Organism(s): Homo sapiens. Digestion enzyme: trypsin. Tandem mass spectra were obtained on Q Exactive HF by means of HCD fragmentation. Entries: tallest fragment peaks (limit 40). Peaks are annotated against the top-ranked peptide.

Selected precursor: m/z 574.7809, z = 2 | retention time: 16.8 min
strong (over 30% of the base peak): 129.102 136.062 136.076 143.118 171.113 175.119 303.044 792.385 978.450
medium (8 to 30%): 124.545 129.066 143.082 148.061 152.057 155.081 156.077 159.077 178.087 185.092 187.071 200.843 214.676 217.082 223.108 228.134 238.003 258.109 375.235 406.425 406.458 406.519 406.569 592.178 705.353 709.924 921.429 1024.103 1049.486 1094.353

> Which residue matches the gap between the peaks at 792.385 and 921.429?
The residue mass of glutamate (E) is 129.043, which matches the gap of 129.044.

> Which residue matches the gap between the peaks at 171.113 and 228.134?
The gap equals 57.021 and corresponds to glycine (G), which has a residue mass of 57.021.

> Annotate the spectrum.
y8 = 792.385; y10 = 978.450; a2 = 143.118; b2 = 171.113; y1 = 175.119; y11 = 1049.486; int AGE = 258.109; y7 = 705.353; b3 = 228.134; int AG = 129.066; y3 = 375.235; int GE = 187.071; int SA = 159.077; y9 = 921.429; int ES = 217.082

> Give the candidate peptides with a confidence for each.
#1 VAGESGSADTVR [99%]

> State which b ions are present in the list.
b2 and b3.